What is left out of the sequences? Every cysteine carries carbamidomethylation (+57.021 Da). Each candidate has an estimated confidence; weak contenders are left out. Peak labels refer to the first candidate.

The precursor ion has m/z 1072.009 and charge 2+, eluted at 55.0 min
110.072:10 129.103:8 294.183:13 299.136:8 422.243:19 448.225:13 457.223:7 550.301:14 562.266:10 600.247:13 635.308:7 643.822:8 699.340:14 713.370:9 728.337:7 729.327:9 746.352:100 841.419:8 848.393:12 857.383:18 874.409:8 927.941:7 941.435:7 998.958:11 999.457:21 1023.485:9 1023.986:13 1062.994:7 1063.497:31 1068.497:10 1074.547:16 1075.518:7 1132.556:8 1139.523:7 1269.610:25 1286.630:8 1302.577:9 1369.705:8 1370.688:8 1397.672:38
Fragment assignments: 448.225 is y3; 562.266 is y4; 746.352 is y6; 874.409 is y7; 1068.497 is y9; 1139.523 is y10; 1302.577 is y11; 1023.485 is y17²⁺; 294.183 is b3; 422.243 is b4; 550.301 is b5; 713.370 is b6; 841.419 is b7; 1075.518 is b9; 1132.556 is b10; 1269.610 is b11; 635.308 is b11²⁺; 1397.672 is b12; 699.340 is b12²⁺; 848.393 is b15²⁺; 941.435 is b16²⁺; 998.958 is b17²⁺; 129.103 is y1-H2O; 728.337 is y6-H2O; 729.327 is y6-NH3; 857.383 is y7-NH3; 1062.994 is prec-H2O²⁺; 1063.497 is prec-NH3²⁺; 299.136 is PSN internal; 600.247 is PSNWD internal; 110.072 is imm H; 999.457 is b17²⁺ iso1; 1023.986 is y17²⁺ iso1
Rank 1: PPVQQYQYAGHQPSNWDK
Estimated probability: 99%
PTMs: none
Bond coverage: 15 of 17
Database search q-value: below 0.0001
Organism: Candida albicans
Residues whose order the peaks leave open: P2-V3, P13-S14

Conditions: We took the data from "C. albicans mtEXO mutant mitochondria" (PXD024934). Sample organism: Candida albicans. Sample details: material: isolated mitochondria; extract: FASP trypsin digest. Digestion of the proteins employed trypsin. Instrument: LTQ Orbitrap Elite (fragmentation by HCD).